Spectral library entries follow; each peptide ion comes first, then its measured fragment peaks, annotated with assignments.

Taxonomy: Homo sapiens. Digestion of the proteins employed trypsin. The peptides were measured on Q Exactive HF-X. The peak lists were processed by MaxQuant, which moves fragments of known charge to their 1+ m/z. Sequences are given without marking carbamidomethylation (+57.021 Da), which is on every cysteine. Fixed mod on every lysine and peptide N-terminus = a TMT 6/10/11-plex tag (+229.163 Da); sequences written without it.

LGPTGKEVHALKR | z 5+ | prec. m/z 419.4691
102.055	46	Imm-E
110.072	228	Imm-H
120.081	76	?
158.093	48	y1-NH3
175.119	194	y1
209.104	40	int. HA
215.115	42	?
215.224	47	?
230.171	529	tag ion
232.141	61	?
315.260	98	a1
343.255	228	b1
372.282	47	a2
376.277	46	?
379.210	38	?
400.277	999	b2
415.288	55	int. GK
435.812	55	?
436.231	360	?
464.822	34	?
476.818	47	y6 2+
516.335	43	int. TGK
534.232	53	?
544.330	52	int. GKE
551.259	323	?
552.372	137	?
580.367	51	b4-H2O
609.394	88	?
637.389	38	b5-H2O
644.456	78	?
698.437	38	?
707.349	59	?
715.525	97	?
716.499	344	y4
743.520	103	?
760.546	193	?
836.533	52	y5-NH3
853.559	622	y5
871.615	361	?
898.614	60	?
925.662	74	?
942.690	113	?
952.673	174	?
953.630	90	?
970.684	100	?
984.667	62	a6
999.711	47	?
1012.656	130	b6
1027.705	209	?
1081.672	111	y7
1098.779	449	?
1113.707	125	a7
1123.689	69	b7-H2O
1141.700	213	b7
1338.824	74	?
1340.832	102	?
1438.930	83	y8
1440.877	145	?
1478.937	43	y9-NH3
1495.951	472	y9
1552.973	36	?
1579.987	95	?
1597.000	432	y10
1752.077	45	?
Estimated confidence: 0.99

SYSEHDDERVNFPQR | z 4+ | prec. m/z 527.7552
101.071	194	Imm-Q
102.055	242	Imm-E
104.053	70	?
110.072	999	Imm-H
112.087	105	Imm-R-NH3
115.087	96	?
116.071	66	?
120.081	226	Imm-F
136.076	283	Imm-Y
158.093	132	y1-NH3
175.120	714	y1
214.716	69	?
226.119	92	int. PQ
230.171	561	tag ion
253.094	59	int. HD
269.125	86	?
317.203	207	b1
359.214	71	?
366.178	60	?
375.199	133	?
376.277	100	?
383.204	111	y3-NH3
400.231	230	y3
446.246	256	?
452.271	87	a2
480.267	257	b2
487.309	66	?
504.242	278	?
516.299	90	?
539.303	96	a3
547.299	72	y4
549.290	278	b3-H2O
567.299	281	b3
577.287	288	?
589.400	136	?
594.314	98	?
603.311	177	?
661.344	101	y5
668.348	229	a4
680.364	75	?
696.342	337	b4
705.346	199	?
707.333	95	?
712.910	85	?
713.407	145	?
714.344	89	?
760.408	105	y6
788.381	97	?
805.408	76	a5
833.401	80	b5
898.471	102	?
916.512	93	y7
948.429	67	b6
1027.534	77	?
1045.557	666	y8
1054.589	970	?
1063.456	116	b7
1160.583	210	y9
1276.613	439	?
1331.574	78	b9-NH3
1413.671	133	?
1562.714	84	?
2207.346	100	?
2921.451	92	?
Estimated confidence: 0.99

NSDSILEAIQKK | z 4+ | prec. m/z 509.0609
101.071	20	Imm-Q
102.055	77	Imm-E
110.072	31	?
120.081	31	?
157.134	56	?
173.093	20	int. EA-CO
173.129	22	?
173.150	23	?
201.088	26	int. EA
214.510	36	?
215.140	79	int. LE-CO
230.171	353	tag ion
243.135	128	int. LE
276.859	39	?
302.873	22	?
313.244	21	?
314.172	52	int. LEA
316.665	25	?
344.214	80	b1
376.277	281	y1
418.613	24	?
422.787	40	y3-NH3 2+
431.247	64	b2
448.273	20	?
486.326	26	int. QK
489.361	41	?
546.274	706	b3
576.409	42	?
578.417	39	?
605.311	117	a4
615.296	273	b4-H2O
633.306	999	b4
687.446	32	?
689.451	40	?
700.385	44	?
705.469	19	?
706.476	22	?
707.476	32	?
718.396	268	a5
728.380	76	b5-H2O
733.536	238	y2
746.391	589	b5
817.554	72	?
820.563	40	?
845.570	49	?
859.475	120	b6
861.595	574	y3
888.590	32	?
889.595	65	?
891.599	60	?
974.679	474	y4
988.517	20	b7
989.523	28	?
1000.623	54	?
1019.641	203	?
1045.717	760	y5
1131.720	62	?
1133.727	51	?
1156.748	147	y6-H2O
1174.760	817	y6
1252.822	27	?
1287.844	391	y7
1423.932	36	?
1508.985	178	?
Estimated confidence: 0.99

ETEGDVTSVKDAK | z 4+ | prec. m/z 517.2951
101.071	197	?
102.055	145	Imm-E
104.053	102	?
110.072	310	?
120.081	70	?
133.043	95	?
136.076	154	?
175.119	274	?
186.088	78	?
197.129	166	?
201.124	102	?
213.088	59	?
214.172	103	?
215.140	146	?
223.156	58	?
226.083	59	?
230.171	594	tag ion
231.098	101	?
237.135	83	?
238.083	65	?
251.151	66	?
263.664	77	?
296.125	100	?
303.146	318	?
314.135	57	?
320.173	101	?
324.120	109	?
342.130	180	?
344.214	161	?
359.214	64	b1
376.277	463	y1
415.288	87	?
433.257	68	?
443.283	261	?
447.314	293	y2
460.262	58	b2
461.252	242	?
479.262	92	?
500.304	80	?
503.333	71	?
504.336	999	?
526.320	119	?
544.331	481	y3-H2O
562.342	73	y3
574.336	121	?
589.305	58	b3
592.348	63	?
617.419	122	?
646.326	61	b4
647.376	72	?
675.371	161	?
702.396	99	?
713.432	119	?
714.436	277	?
718.389	72	?
746.406	57	?
761.354	474	b5
919.599	204	y4
1018.670	78	y5
1033.600	800	?
1105.702	257	y6
1206.749	233	y7
1279.864	58	?
2066.303	184	?
Estimated confidence: 0.99